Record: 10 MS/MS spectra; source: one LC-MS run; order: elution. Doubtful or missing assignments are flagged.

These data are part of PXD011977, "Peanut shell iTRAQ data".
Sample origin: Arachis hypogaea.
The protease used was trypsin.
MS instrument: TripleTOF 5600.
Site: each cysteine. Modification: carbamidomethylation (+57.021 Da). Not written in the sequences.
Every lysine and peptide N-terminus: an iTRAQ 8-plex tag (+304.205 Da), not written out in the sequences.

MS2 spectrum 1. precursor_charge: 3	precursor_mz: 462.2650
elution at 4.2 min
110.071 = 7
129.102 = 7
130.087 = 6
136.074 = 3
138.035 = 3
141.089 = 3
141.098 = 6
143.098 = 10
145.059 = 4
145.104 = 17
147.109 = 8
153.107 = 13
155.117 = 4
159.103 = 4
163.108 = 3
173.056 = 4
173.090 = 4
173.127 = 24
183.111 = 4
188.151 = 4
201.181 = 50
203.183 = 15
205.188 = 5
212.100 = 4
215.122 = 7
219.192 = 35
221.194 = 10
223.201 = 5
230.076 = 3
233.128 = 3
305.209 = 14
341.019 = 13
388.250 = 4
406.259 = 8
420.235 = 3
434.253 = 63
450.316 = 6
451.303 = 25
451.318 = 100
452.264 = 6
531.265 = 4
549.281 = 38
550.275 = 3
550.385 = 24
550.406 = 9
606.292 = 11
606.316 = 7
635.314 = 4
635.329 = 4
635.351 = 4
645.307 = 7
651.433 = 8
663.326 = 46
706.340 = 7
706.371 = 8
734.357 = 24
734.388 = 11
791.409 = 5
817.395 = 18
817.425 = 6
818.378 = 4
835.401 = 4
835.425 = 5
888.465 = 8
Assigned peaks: 451.318 (y1 +K), 550.385 (y2 +V), 651.433 (y3 +T), 434.253 (b1 +E), 549.281 (b2 +N(deam)), 606.292 (b3 +G), 663.326 (b4 +G), 734.357 (b5 +A), 835.401 (b6 +T), 531.265 (b2-H2O), 645.307 (b4-H2O), 817.395 (b6-H2O), 818.378 (b6-NH3), 406.259 (a1), 635.329 (a4), 145.059 (internal-N(deam)G-CO), 173.056 (internal-N(deam)G), 173.090 (internal-AT), 230.076 (internal-N(deam)GG), 305.209 (intact tag)
Call: EN(deam)GGATVK (prob. 0.99)

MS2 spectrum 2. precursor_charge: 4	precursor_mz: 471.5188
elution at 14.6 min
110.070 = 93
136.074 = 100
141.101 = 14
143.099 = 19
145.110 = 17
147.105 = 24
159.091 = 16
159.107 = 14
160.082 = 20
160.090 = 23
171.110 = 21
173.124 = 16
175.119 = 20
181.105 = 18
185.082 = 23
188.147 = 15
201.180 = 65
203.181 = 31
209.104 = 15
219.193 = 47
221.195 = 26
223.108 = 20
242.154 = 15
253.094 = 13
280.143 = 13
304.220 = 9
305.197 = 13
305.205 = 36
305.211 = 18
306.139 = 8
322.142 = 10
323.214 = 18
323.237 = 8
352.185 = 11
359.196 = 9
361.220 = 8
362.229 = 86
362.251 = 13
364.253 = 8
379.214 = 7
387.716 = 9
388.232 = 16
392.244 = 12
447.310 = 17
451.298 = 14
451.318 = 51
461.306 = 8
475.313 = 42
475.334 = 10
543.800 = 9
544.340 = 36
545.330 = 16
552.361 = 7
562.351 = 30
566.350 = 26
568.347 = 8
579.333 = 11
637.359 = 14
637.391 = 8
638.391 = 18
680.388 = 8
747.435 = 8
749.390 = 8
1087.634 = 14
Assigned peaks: 451.318 (y1 +K), 566.350 (y2 +D), 637.391 (y3 +A), 579.333 (y9++), 362.229 (b1 +G), 475.313 (b2 +I), 562.351 (b3 +S), 379.214 (y4-NH3++), 544.340 (b3-H2O), 280.143 (internal-AAH), 322.142 (internal-SYA), 110.070 (imm(H)), 136.074 (imm(Y)), 305.211 (intact tag), 638.391 (y3 13C)
Call: GISYAAVAAHADK with an M+1 precursor (prob. 0.99)

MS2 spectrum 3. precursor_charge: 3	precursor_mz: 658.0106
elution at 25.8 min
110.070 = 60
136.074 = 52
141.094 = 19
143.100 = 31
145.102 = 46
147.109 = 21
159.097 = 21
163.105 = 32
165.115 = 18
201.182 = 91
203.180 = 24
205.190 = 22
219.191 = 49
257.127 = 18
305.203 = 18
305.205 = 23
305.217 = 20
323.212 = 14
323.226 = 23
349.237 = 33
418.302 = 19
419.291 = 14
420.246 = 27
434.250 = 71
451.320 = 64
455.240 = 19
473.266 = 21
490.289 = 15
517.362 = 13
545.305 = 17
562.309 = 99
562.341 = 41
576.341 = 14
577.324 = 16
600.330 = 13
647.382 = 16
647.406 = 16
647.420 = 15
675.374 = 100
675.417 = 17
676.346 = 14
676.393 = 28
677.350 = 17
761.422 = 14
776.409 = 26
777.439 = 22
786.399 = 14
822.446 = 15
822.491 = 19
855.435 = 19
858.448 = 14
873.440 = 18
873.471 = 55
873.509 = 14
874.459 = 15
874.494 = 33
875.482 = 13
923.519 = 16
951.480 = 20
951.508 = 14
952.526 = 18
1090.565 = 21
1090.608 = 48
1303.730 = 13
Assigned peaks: 490.289 (y4), 776.409 (y8), 873.471 (y9 +P), 434.250 (b1 +E), 562.309 (b2 +Q), 951.508 (b5 +IFE), 855.435 (y9-H2O), 647.406 (a3), 923.519 (a5)
Call: EQIFEM(ox)PTGGAAIMR with an M+1 precursor (prob. 0.35); something else (prob. 0.65)

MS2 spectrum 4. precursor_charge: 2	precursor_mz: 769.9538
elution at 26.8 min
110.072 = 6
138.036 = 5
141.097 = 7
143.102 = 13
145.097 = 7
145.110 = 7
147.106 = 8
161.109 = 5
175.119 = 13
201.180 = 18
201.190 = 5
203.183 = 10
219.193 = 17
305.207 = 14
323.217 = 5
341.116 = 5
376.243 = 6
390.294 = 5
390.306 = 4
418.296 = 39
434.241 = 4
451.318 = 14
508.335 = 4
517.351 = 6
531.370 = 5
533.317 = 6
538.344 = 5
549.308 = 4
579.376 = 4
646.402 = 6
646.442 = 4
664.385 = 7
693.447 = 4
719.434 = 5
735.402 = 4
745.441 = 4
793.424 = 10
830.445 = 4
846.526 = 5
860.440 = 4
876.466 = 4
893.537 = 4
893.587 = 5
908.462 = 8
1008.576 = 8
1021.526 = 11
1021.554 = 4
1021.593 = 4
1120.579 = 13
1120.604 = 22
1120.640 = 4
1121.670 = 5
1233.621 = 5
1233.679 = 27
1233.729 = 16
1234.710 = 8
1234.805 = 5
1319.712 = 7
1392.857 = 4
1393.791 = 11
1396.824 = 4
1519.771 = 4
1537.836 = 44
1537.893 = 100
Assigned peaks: 175.119 (y1 +R), 664.385 (y5), 793.424 (y6 +E), 908.462 (y7 +D), 1021.526 (y8 +L), 1120.604 (y9 +V), 418.296 (b1 +I), 390.306 (a1), 1537.893 (precursor)
Call: IVLDEYQVVR with an M+1 precursor (prob. 0.99)
Protein: Diphthine--ammonia ligase (Ahy_A06g029093, A0A445CSF3)

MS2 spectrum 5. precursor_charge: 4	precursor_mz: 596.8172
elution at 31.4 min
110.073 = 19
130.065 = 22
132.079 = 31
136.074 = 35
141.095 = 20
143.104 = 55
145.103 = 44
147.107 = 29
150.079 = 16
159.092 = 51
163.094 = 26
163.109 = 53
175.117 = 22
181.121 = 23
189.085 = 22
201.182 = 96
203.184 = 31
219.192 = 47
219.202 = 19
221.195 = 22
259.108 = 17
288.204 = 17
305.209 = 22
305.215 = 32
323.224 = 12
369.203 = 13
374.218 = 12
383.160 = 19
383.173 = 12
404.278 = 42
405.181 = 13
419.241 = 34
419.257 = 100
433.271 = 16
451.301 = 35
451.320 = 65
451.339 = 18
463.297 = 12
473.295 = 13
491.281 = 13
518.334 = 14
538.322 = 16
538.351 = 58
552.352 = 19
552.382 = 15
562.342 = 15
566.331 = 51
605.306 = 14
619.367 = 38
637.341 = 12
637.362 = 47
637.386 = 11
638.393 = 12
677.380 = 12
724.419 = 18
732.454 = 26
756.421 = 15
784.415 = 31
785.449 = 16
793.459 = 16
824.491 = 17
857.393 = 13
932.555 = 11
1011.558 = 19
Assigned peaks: 451.320 (y1 +K), 419.257 (b1 +N), 566.331 (b2 +F), 637.362 (b3 +A), 1011.558 (b6 +FVQ), 305.215 (intact tag)
Call: NFAFVQFETQEDATK with an M+1 precursor (prob. 0.55); something else (prob. 0.45)

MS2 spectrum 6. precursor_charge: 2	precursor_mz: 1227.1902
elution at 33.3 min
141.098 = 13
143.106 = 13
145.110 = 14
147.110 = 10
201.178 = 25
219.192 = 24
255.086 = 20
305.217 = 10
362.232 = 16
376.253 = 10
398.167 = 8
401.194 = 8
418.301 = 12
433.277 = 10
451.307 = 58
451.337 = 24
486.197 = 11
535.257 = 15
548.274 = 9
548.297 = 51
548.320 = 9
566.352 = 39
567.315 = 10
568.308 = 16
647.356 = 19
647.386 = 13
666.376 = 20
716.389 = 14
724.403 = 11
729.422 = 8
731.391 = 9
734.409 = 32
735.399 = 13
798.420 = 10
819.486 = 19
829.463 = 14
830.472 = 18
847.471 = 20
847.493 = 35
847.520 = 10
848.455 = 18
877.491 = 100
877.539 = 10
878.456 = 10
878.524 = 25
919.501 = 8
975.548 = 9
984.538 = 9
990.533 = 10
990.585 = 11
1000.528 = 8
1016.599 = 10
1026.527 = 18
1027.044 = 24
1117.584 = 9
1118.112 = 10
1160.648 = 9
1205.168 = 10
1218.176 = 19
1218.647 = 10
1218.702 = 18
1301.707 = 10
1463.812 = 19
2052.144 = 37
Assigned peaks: 566.352 (y2 +DK), 877.491 (y5 +PVD), 990.585 (y6 +I), 362.232 (b1 +G), 433.277 (b2 +A), 548.297 (b3 +D), 647.356 (b4 +V), 734.409 (b5 +S), 847.493 (b6 +L), 716.389 (b5-H2O), 829.463 (b6-H2O), 1218.176 (precursor-NH3++), 305.217 (intact tag), 830.472 (b6-H2O 13C)
Call: GADVSLPAGNYLIPVDDK with an M+1 precursor (prob. 0.98)

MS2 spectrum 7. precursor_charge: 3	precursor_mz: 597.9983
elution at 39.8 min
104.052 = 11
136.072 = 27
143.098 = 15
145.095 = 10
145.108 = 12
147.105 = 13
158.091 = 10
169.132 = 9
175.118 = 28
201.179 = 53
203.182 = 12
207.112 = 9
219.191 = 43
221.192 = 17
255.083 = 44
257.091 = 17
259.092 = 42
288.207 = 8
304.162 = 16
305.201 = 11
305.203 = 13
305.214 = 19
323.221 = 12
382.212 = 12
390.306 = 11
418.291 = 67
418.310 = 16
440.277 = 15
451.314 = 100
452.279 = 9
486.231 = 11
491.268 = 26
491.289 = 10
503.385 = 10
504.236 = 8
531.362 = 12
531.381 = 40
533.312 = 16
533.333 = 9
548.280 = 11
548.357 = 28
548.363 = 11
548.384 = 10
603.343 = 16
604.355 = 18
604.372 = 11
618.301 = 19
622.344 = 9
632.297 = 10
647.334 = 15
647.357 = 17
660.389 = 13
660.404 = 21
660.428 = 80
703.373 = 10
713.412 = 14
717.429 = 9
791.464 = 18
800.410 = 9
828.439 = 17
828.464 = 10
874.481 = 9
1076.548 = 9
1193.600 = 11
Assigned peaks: 451.314 (y1 +K), 713.412 (y3 +DF), 828.439 (y4 +D), 418.291 (b1 +L), 531.381 (b2 +L), 660.428 (b3 +E), 791.464 (b4 +M), 1193.600 (b8), 390.306 (a1), 503.385 (a2), 104.052 (imm(M)), 305.214 (intact tag)
Call: LLEMTADDFK with an M+1 precursor (prob. 0.99)

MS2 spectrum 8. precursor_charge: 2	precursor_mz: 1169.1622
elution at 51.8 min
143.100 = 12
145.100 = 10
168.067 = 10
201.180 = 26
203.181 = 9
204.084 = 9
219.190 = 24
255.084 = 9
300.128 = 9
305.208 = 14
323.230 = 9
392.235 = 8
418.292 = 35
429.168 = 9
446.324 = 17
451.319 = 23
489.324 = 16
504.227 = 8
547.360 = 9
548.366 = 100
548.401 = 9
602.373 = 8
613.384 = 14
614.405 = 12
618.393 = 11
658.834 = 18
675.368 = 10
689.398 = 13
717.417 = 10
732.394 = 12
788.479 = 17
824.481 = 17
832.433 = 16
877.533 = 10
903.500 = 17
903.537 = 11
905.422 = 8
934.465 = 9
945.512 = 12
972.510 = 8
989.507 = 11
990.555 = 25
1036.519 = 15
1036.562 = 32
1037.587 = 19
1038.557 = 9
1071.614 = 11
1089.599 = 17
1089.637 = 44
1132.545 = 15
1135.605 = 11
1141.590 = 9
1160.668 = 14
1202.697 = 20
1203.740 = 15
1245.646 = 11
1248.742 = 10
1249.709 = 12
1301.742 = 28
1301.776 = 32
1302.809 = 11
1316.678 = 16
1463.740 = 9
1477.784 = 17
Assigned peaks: 451.319 (y1 +K), 548.366 (y2 +P), 824.481 (y4 +FQ(deam)), 1036.562 (y6 +PD), 418.292 (b1 +L), 489.324 (b2 +A), 788.479 (b5 +EAV), 903.500 (b6 +D), 990.555 (b7 +S), 1089.599 (b8 +V), 1202.697 (b9 +I), 1301.776 (b10 +V), 1071.614 (b8-H2O), 1160.668 (precursor-NH3++)
Call: LAEAVDSVIVPDFQ(deam)PK (prob. 0.90)
Protein: E1 ubiquitin-activating enzyme (Ahy_A07g032472, A0A445C6Y4)

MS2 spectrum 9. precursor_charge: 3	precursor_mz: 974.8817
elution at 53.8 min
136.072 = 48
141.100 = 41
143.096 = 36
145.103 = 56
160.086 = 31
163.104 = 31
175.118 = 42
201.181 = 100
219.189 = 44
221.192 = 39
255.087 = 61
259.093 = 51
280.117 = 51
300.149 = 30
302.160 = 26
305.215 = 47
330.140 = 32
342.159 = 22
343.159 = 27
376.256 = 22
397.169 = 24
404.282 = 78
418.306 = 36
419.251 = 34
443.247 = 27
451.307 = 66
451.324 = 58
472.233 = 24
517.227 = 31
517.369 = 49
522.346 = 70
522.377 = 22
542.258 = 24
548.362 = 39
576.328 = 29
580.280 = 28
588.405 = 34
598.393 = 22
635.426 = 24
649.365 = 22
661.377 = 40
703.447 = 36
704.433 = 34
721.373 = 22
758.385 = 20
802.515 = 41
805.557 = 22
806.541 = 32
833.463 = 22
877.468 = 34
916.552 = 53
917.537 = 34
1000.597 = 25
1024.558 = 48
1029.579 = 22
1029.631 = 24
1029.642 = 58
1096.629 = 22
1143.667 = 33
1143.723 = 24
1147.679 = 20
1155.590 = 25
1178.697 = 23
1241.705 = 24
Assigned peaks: 451.324 (y1 +K), 522.346 (y2 +A), 805.557 (y5 +GLI), 404.282 (b1 +V), 517.369 (b2 +I), 588.405 (b3 +A), 703.447 (b4 +D), 802.515 (b5 +V), 916.552 (b6 +N), 1029.631 (b7 +I), 305.215 (intact tag)
Call: VIADVNIDVESAEIDTEGLIAK (prob. 0.60); VIADVNINVESAEIDTEGLIAK with an M+1 precursor (prob. 0.15); something else (prob. 0.25)

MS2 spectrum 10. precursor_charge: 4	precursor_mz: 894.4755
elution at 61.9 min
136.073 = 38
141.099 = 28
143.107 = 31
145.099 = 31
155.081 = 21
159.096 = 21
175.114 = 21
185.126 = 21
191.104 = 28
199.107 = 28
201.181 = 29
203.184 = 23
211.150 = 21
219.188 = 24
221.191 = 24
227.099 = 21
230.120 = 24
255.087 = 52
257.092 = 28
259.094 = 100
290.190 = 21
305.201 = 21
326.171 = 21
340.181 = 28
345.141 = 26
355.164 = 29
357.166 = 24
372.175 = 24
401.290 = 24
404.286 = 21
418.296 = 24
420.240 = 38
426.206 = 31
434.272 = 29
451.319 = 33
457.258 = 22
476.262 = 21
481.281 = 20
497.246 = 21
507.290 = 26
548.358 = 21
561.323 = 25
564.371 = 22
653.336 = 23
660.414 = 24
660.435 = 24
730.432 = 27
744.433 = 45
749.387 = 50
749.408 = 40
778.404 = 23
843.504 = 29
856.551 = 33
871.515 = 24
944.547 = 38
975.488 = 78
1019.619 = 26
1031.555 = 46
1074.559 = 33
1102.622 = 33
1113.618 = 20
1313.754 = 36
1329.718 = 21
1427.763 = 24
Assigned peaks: 401.290 (y3 +LIR), 744.433 (y6 +VED), 843.504 (y7 +V), 944.547 (y8 +T), 1031.555 (y9 +S), 1102.622 (y10 +A), 1427.763 (y13 +DPI), 420.240 (b1 +D), 749.408 (b4 +SIE), 975.488 (b6 +PE), 1074.559 (b7 +V), 507.290 (y9-H2O++), 326.171 (internal-PEV), 136.073 (imm(Y))
Call: DSIEPEVLLYDEPTAGLDPIASTVVEDLIR with an M+1 precursor (prob. 0.90)